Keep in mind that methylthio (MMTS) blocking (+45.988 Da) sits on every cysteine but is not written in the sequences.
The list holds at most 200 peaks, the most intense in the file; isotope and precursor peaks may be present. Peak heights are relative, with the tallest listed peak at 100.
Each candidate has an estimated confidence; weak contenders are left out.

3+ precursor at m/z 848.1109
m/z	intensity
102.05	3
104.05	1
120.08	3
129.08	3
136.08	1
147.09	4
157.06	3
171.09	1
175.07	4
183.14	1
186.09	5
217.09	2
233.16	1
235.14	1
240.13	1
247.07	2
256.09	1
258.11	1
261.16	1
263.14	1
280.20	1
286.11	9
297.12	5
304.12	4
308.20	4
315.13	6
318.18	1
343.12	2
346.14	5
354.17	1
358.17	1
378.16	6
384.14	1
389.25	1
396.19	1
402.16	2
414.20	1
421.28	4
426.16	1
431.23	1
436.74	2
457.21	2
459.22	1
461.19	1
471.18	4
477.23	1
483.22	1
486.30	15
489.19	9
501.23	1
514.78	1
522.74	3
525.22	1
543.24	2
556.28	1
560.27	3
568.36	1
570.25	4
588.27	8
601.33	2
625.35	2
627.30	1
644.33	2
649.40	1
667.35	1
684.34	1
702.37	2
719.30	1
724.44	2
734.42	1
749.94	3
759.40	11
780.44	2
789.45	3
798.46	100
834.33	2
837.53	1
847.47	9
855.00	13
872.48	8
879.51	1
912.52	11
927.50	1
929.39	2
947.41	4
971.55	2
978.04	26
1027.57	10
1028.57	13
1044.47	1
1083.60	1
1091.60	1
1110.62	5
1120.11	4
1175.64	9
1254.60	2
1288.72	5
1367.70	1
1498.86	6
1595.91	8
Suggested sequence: SSEGQVMDLPPILFGVLGTDPNKK [0.99]
Mods: none
Formula: C113H184N28O36S
Bonds covered: 17 of 23
Protein: M20_dimer domain-containing protein (HPBE_LOCUS12163, A0A183FV65)
Residues: 73-96
Order not fixed by the main ion series: S1-E3, P11-I12, G18-T19, N22-K24
Assignments:
y3 +NKK: 389.25
y4 +P: 486.30
y5 +D: 601.33
y7 +GT: 759.40
y8 +L: 872.48
y8++: 436.74
y9 +V: 971.55
y10 +G: 1028.57
y11 +F: 1175.64
y12 +L: 1288.72
y14 +PI: 1498.86
y14++: 749.94
y15 +P: 1595.91
y15++: 798.46
y16++ +L: 855.00
y17++ +D: 912.52
y18++ +M: 978.04
y19++ +V: 1027.57
y20++ +Q: 1091.60
y21++ +G: 1120.11
b5: 489.19
b6 +V: 588.27
b7 +M: 719.30
b8 +D: 834.33
b9 +L: 947.41
b10 +P: 1044.47
b12 +PI: 1254.60
b13 +L: 1367.70
y4-NH3++: 235.14
y15-H2O++: 789.45
b2-H2O: 157.06
b3-H2O: 286.11
b4-H2O: 343.12
b5-H2O: 471.18
b6-H2O: 570.25
a6: 560.27
internal GQ: 186.09
internal LF-CO: 233.16
internal MD: 247.07
internal LF: 261.16
internal EGQ-H2O: 297.12
internal LPP: 308.20
internal EGQ: 315.13
internal LFG: 318.18
internal VMD: 346.14
internal SEGQ: 402.16
internal EGQV: 414.20
internal LPPI: 421.28
imm(E): 102.05
imm(M): 104.05
imm(F): 120.08

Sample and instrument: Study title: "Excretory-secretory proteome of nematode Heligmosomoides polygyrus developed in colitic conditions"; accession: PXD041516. Organism of origin: Heligmosomoides polygyrus bakeri. The sample: material: excretory-secretory products; time: L4 stage (6 days post infection). Enzymatic digestion was performed using trypsin. The instrument used was LTQ Orbitrap Elite.